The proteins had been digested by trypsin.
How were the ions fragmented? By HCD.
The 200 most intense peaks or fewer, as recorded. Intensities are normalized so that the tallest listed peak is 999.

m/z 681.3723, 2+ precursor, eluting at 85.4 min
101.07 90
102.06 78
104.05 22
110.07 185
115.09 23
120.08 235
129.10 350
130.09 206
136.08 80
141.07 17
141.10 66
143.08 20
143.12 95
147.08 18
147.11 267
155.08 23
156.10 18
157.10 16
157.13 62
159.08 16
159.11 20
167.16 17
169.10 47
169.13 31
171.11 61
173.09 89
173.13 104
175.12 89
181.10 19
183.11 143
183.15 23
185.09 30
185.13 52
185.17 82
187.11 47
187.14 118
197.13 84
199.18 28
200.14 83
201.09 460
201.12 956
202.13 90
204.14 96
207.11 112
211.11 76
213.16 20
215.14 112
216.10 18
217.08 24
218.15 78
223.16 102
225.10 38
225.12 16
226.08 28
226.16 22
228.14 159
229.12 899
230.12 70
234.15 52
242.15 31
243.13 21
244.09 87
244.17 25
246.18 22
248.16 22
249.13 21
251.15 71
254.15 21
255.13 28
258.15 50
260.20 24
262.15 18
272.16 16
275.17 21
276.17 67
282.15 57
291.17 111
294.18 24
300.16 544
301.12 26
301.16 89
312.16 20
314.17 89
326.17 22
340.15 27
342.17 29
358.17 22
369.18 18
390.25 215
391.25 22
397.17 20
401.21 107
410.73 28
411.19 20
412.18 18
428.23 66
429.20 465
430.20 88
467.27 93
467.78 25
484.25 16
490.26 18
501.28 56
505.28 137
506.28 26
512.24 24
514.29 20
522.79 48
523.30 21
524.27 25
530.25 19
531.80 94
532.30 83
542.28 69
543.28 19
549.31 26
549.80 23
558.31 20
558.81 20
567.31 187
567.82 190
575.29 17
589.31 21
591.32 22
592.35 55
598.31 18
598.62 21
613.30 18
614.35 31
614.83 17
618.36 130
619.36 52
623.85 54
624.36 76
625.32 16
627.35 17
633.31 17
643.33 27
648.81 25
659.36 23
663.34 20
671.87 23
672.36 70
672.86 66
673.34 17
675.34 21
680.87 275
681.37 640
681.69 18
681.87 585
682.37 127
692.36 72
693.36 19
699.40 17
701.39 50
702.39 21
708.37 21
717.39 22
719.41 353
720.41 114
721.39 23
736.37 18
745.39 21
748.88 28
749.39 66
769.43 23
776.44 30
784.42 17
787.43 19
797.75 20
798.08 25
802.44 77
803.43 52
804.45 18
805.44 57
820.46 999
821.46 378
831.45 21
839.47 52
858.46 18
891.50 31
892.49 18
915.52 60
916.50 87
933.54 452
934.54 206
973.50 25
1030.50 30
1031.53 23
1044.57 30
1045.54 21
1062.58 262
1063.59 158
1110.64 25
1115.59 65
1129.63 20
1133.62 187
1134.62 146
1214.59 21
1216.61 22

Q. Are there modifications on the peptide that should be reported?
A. No modification to report.

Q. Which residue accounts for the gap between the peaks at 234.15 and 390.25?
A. gap=156.10; residue=arginine (R); residue mass=156.10

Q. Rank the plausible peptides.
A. DLAEITTLDRSK
Assignment confidence: 0.99

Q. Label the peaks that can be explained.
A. 102.06 is imm. E; 129.10 is y1-H2O; 130.09 is y1-NH3; 147.11 is y1; 157.13 is internal LA-CO; 173.09 is internal AE-CO; 185.13 is internal LA; 187.14 is internal IT-CO; 197.13 is internal IT-H2O; 201.09 is internal AE; 201.12 is a2; 202.13 is a2 isotope; 211.11 is b2-H2O; 215.14 is internal IT; 229.12 is b2; 230.12 is b2 isotope; 234.15 is y2; 243.13 is internal EI; 272.16 is a3; 282.15 is b3-H2O; 300.16 is b3; 301.16 is b3 isotope; 314.17 is internal LAE; 390.25 is y3; 391.25 is y3 isotope; 401.21 is a4; 410.73 is y7++; 411.19 is b4-H2O; 429.20 is b4; 430.20 is b4 isotope; 467.27 is y8++; 467.78 is y8++ isotope; 505.28 is y4; 506.28 is y4 isotope; 514.29 is a5; 522.79 is y9-H2O++; 523.30 is y9-H2O++ isotope; 524.27 is b5-H2O; 531.80 is y9++; 532.30 is y9++ isotope; 542.28 is b5; 543.28 is b5 isotope; 558.31 is y10-H2O++; 558.81 is y10-H2O++ isotope; 567.31 is y10++; 567.82 is y10++ isotope; 618.36 is y5; 619.36 is y5 isotope; 623.85 is y11++; 624.36 is y11++ isotope; 625.32 is b6-H2O; 643.33 is b6; 672.36 is precursor-H2O++; 672.86 is precursor-H2O++ isotope; 681.37 is precursor++; 681.87 is precursor++ isotope; 682.37 is precursor++ 2nd isotope; 701.39 is y6-H2O; 702.39 is y6-H2O isotope; 719.41 is y6; 720.41 is y6 isotope; 802.44 is y7-H2O; 803.43 is y7-NH3; 820.46 is y7; 821.46 is y7 isotope; 915.52 is y8-H2O; 933.54 is y8; 934.54 is y8 isotope; 1044.57 is y9-H2O; 1062.58 is y9; 1063.59 is y9 isotope; 1133.62 is y10; 1134.62 is y10 isotope

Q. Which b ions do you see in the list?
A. b2, b3, b4, b5 and b6.

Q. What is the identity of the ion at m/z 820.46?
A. The m/z 820.46 peak is y7, meaning the last 7 residues (TTLDRSK), charge 1+.